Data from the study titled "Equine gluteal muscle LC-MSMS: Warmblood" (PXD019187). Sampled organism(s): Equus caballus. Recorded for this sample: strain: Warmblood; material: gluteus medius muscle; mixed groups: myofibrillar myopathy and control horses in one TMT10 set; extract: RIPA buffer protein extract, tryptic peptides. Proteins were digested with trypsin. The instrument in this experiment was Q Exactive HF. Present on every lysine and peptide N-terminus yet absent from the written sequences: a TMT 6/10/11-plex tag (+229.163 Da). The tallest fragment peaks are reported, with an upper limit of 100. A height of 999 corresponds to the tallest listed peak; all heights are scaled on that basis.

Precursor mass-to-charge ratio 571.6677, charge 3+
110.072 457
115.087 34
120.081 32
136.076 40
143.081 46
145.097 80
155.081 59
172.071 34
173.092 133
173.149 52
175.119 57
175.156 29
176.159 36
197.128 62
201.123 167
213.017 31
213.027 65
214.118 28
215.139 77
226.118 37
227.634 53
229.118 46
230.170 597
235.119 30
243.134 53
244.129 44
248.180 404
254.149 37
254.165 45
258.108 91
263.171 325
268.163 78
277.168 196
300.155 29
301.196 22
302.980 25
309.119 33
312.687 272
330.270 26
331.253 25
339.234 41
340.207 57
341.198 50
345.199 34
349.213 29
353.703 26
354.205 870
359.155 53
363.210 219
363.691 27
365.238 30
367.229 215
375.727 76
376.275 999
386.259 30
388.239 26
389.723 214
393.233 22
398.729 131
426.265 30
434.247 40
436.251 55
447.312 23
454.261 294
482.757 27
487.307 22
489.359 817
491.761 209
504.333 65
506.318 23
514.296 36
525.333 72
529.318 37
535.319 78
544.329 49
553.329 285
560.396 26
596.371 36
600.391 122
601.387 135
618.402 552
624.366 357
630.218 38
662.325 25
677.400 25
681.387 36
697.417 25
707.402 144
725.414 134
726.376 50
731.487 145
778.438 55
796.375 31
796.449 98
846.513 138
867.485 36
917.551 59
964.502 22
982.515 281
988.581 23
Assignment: HSVATAADLELK
Estimated probability: 99%
Backbone bonds with an ion: 11 of 11 | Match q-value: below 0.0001 | Protein: Proteasome adapter and scaffold protein ECM29 (ECPAS, A0A3Q2I8J5) | Protein positions: 274-285 | Organism: Equus caballus | Observed mass: 1711.981 Da | Order taken from the database: none
Annotation: {"110.072": "Imm-H", "115.087": "internal AA-CO", "143.081": "internal AA", "145.097": "internal AT-CO", "155.081": "internal AT-H2O", "173.092": "internal AT", "201.123": "internal DL-CO", "215.139": "internal LE-CO", "226.118": "internal ATA-H2O", "227.634": "b2++", "229.118": "internal DL", "230.170": "intact tag", "243.134": "internal LE", "244.129": "internal ATA", "258.108": "internal AAD", "268.163": "b3-H2O++", "277.168": "b3++", "300.155": "internal ADL", "312.687": "b4++", "339.234": "a1", "354.205": "b5-H2O++", "359.155": "internal TAAD", "363.210": "b5++", "367.229": "b1", "376.275": "y1", "389.723": "b6-H2O++", "398.729": "b6++", "426.265": "a2", "434.247": "b7++", "436.251": "b2-H2O", "454.261": "b2", "482.757": "b8-H2O++", "489.359": "y2", "491.761": "b8++", "525.333": "a3", "535.319": "b3-H2O", "553.329": "b3", "596.371": "a4", "600.391": "y3-H2O", "618.402": "y3", "624.366": "b4", "697.417": "a5", "707.402": "b5-H2O", "725.414": "b5", "731.487": "y4", "778.438": "b6-H2O", "796.449": "b6", "846.513": "y5", "867.485": "b7", "917.551": "y6", "964.502": "b8-H2O", "982.515": "b8", "988.581": "y7"}